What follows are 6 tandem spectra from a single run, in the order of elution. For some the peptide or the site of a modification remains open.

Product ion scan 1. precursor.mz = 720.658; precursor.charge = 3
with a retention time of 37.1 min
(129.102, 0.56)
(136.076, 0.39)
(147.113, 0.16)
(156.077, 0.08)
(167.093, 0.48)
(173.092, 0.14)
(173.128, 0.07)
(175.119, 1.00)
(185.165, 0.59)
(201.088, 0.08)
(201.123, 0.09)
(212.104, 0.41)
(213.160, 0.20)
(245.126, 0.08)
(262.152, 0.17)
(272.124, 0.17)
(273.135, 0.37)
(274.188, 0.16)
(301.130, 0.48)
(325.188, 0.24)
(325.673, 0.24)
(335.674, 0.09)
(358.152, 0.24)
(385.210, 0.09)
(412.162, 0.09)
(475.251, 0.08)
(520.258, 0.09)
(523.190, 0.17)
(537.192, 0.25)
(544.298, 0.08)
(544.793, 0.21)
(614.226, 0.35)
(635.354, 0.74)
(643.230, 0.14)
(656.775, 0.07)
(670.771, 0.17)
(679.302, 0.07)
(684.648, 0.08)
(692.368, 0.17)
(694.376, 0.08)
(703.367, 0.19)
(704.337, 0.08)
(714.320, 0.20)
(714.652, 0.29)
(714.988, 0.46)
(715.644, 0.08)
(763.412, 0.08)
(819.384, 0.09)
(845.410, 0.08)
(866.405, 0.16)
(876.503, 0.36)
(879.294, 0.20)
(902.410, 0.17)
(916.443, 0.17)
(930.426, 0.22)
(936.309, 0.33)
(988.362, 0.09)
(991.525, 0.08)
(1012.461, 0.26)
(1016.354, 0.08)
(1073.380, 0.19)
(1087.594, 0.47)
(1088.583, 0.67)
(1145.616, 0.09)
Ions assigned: 175.119 is y1 | 262.152 is y2 | 635.354 is y5 | 763.412 is y6 | 876.503 is y7 | 1087.594 is y9 | 544.298 is y9^2 | 930.426 is y15^2 | 301.130 is b2 | 879.294 is b7 | 1073.380 is b8 | 537.192 is b8^2 | 245.126 is y2-NH3 | 412.162 is b3-H2O | 273.135 is a2 | 714.652 is p-H2O^3 | 714.988 is p-NH3^3 | 173.128 is internal-LS-CO | 201.123 is internal-LS | 212.104 is internal-PN | 325.188 is internal-PNL | 136.076 is imm. Y
Candidates, best first:
- HYEC(+57.02)SSDH(+57.02)PNLQPYLSR	0.60
- HYEC(+57.02)SSD(+57.02)HPNLQPYLSR	0.15

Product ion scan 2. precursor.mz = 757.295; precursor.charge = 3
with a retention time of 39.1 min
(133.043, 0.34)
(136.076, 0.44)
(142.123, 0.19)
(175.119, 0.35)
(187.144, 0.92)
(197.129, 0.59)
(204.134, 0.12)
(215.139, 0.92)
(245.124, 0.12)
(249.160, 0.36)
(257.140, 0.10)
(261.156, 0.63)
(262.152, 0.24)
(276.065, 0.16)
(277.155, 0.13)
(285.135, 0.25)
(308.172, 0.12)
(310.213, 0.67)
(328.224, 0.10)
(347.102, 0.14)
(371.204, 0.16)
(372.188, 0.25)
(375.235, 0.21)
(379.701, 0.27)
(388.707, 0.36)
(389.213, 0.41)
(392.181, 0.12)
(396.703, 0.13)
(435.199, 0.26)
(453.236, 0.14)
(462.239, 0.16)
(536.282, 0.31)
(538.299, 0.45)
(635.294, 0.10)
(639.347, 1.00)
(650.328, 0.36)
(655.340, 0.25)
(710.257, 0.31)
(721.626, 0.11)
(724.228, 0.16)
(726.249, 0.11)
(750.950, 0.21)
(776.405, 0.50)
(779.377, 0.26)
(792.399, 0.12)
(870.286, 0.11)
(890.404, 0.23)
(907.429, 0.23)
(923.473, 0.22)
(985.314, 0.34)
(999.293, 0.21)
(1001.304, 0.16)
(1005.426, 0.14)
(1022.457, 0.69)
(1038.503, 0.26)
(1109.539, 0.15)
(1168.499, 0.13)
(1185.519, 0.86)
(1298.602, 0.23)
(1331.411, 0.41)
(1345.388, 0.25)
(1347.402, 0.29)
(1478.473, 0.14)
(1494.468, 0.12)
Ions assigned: none made
Candidates, best first: unknown

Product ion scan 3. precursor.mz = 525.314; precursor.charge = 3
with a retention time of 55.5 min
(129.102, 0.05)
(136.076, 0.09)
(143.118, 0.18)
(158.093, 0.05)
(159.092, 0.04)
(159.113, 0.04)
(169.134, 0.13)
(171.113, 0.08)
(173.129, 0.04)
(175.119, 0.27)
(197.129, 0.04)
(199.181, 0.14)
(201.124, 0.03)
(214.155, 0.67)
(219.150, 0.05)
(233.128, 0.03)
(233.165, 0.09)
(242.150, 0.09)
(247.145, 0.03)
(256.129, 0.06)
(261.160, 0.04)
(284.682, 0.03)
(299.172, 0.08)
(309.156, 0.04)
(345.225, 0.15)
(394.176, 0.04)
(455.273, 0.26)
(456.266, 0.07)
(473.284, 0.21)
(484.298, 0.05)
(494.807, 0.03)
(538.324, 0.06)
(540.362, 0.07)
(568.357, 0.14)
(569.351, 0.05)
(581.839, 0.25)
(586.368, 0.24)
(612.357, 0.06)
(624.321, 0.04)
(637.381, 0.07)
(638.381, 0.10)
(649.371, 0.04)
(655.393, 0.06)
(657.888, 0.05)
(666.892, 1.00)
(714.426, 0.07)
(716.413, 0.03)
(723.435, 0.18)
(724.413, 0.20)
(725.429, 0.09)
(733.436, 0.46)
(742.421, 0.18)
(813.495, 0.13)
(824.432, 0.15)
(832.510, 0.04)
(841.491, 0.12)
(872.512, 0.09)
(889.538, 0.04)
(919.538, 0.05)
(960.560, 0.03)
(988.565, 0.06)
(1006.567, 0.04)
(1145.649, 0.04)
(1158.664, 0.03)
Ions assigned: 175.119 is y1 | 345.225 is y3 | 473.284 is y4 | 586.368 is y5 | 733.436 is y6 | 832.510 is y7 | 919.538 is y8 | 1006.567 is y9 | 455.273 is b4 | 568.357 is b5 | 284.682 is b5^2 | 655.393 is b6 | 742.421 is b7 | 841.491 is b8 | 988.565 is b9 | 158.093 is y1-NH3 | 716.413 is y6-NH3 | 1158.664 is y11-H2O | 637.381 is b6-H2O | 724.413 is b7-H2O | 540.362 is a5 | 714.426 is a7 | 813.495 is a8 | 960.560 is a9 | 242.150 is internal-ALG | 299.172 is internal-LQG
Candidates, best first:
- (+57.02)-RALGISSVFLQGLR	0.60

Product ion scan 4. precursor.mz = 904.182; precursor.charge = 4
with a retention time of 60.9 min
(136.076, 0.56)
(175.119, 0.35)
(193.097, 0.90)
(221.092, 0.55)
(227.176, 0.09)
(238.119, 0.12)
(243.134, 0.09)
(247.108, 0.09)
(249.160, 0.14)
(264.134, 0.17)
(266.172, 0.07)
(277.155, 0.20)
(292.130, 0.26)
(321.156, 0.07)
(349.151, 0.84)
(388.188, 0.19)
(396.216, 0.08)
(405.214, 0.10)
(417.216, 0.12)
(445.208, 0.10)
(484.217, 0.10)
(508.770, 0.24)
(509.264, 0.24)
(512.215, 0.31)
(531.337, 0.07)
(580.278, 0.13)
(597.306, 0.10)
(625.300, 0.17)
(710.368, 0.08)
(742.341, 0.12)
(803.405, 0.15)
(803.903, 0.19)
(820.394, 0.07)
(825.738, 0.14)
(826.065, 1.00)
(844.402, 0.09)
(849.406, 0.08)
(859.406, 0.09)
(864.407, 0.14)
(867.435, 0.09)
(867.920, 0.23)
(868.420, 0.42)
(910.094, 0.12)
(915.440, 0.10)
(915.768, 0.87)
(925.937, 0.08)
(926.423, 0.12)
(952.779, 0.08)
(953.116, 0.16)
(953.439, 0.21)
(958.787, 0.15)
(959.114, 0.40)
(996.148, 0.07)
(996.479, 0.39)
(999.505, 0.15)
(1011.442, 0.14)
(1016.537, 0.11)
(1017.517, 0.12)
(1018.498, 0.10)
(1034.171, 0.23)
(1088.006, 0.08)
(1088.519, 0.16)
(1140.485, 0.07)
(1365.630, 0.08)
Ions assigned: 175.119 is y1 | 531.337 is y4 | 266.172 is y4^2 | 221.092 is b2 | 349.151 is b3 | 512.215 is b4 | 625.300 is b5 | 915.440 is y15-H2O^2 | 193.097 is a2 | 321.156 is a3 | 484.217 is a4 | 597.306 is a5 | 405.214 is internal-QYL | 136.076 is imm. Y
Candidates, best first:
- GYQYLLEPGDFRHW(+3.99)NEWGAFQPQMQSLRR	0.15
- GYQYLLEPGDFRHWNEW(+3.99)GAFQPQMQSLRR	0.15

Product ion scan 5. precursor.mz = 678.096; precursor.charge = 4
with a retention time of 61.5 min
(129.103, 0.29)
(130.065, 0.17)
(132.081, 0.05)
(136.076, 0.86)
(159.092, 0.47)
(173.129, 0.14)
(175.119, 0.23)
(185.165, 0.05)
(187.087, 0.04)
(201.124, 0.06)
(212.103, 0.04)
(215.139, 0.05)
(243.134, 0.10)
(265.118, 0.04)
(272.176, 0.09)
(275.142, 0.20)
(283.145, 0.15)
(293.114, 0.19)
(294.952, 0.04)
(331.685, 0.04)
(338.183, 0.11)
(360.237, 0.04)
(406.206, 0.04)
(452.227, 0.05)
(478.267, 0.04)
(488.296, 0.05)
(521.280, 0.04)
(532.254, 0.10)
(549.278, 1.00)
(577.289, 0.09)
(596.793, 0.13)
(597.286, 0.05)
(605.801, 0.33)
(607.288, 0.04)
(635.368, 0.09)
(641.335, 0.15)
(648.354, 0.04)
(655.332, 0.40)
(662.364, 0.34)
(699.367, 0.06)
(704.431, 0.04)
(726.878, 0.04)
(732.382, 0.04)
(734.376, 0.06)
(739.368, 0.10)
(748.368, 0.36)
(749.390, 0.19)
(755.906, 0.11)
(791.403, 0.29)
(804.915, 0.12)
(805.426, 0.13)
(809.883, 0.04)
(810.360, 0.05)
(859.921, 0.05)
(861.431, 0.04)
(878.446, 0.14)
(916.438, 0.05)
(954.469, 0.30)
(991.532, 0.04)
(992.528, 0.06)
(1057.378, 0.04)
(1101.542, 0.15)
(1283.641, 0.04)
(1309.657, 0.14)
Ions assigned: 175.119 is y1 | 338.183 is y2 | 452.227 is y3 | 549.278 is y4 | 275.142 is y4^2 | 662.364 is y5 | 331.685 is y5^2 | 791.403 is y6 | 954.469 is y7 | 1101.542 is y8 | 243.134 is b2 | 577.289 is b9^2 | 605.801 is b10^2 | 1309.657 is b11 | 655.332 is b11^2 | 748.368 is b12^2 | 804.915 is b13^2 | 878.446 is b14^2 | 532.254 is y4-NH3 | 596.793 is b10-H2O^2 | 597.286 is b10-NH3^2 | 739.368 is b12-H2O^2 | 215.139 is a2 | 212.103 is internal-PN | 265.118 is internal-YE-CO | 293.114 is internal-YE | 136.076 is imm. Y | 159.092 is imm. W
Candidates, best first:
- EIHSC(+57.02)K(+57.02)VLEGVWIFYELPNYR	0.30
- EIH(+57.02)SC(+57.02)KVLEGVWIFYELPNYR	0.20
- EIHSC(+57.02)KVLE(+57.02)GVWIFYELPNYR	0.10
- (+57.02)-EIHSC(+57.02)KVLEGVWIFYELPNYR	0.05

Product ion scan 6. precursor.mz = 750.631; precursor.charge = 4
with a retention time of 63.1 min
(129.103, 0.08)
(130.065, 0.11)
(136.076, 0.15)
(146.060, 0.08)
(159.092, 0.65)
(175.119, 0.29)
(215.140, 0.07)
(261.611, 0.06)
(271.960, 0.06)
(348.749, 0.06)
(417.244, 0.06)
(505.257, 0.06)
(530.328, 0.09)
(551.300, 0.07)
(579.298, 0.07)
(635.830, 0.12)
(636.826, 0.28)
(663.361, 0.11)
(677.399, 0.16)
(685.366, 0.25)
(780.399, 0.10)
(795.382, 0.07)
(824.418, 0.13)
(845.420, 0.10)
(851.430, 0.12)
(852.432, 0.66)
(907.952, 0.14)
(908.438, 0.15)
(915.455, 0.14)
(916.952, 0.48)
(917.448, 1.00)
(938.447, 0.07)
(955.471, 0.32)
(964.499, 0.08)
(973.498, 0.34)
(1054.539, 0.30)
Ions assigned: 175.119 is y1 | 551.300 is y4 | 579.298 is y9^2 | 635.830 is y10^2 | 685.366 is y11^2 | 780.399 is y12^2 | 852.432 is y14^2 | 916.952 is y15^2 | 973.498 is y16^2 | 955.471 is b8 | 1054.539 is b9 | 907.952 is y15-H2O^2 | 908.438 is y15-NH3^2 | 964.499 is y16-H2O^2 | 938.447 is b8-NH3 | 136.076 is imm. Y | 159.092 is imm. W | 917.448 is y15^2 13C
Candidates, best first:
- FNEIHSLNVLEGSW(+3.99)VLYELSNYRGR	0.40

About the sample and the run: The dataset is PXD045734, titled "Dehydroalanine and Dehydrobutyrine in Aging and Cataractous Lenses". Sample species: Homo sapiens. Lens regions homogenized and split into water-soluble, urea-soluble and urea-insoluble fractions; reduced, alkylated, trypsin-digested, STAGE-tip cleaned; nanoLC C18 90-min gradient, Q Exactive Plus, data-dependent HCD MS/MS. Recorded for this sample: material: lens fiber cells; extract: urea-insoluble fraction; lens region: cortex. The digestion used trypsin. For these spectra the fragmentation method was HCD.